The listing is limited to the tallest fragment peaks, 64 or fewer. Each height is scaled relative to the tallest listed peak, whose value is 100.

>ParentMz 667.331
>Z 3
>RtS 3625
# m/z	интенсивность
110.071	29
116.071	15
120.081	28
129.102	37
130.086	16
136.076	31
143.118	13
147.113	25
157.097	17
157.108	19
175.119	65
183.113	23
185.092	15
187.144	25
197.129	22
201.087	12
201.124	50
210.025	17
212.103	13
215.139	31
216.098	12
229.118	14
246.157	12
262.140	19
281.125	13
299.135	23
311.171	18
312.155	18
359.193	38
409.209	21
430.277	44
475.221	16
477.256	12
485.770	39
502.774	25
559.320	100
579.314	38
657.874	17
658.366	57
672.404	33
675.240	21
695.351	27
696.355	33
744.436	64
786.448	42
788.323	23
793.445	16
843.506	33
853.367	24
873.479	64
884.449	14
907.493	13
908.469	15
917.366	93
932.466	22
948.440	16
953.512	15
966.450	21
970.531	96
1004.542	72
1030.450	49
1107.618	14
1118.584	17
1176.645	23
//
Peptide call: STSM(+15.99)HDLELPSNIEAIAR, probability 0.99
Modified residues: oxidation on M4
Molecular formula: C83H138N24O31S
Calculated monoisotopic mass: 1998.9681 Da
Share of listed intensity explained: 44%
Bonds covered: 11 of 17
Order taken from the database: S1-D6, A15-I16
Assigned peaks:
- immonium H, 110.071
- y1-H2O, 157.108
- y1, 175.119
- y2, 246.157
- int PSN-H2O, 281.125
- int PSN, 299.135
- y4, 430.277
- y9-NH3²⁺, 477.256
- y9²⁺, 485.770
- y5, 559.320
- y6, 672.404
- b6, 675.240
- y7, 786.448
- b7, 788.323
- b8-CH4SO, 853.367
- y8, 873.479
- b8, 917.366
- y9-NH3, 953.512
- b9-CH4SO, 966.450
- y9, 970.531
- b9, 1030.450

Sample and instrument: Protein cleavage by trypsin. Instrument = Orbitrap Exploris 480; fragmentation = HCD.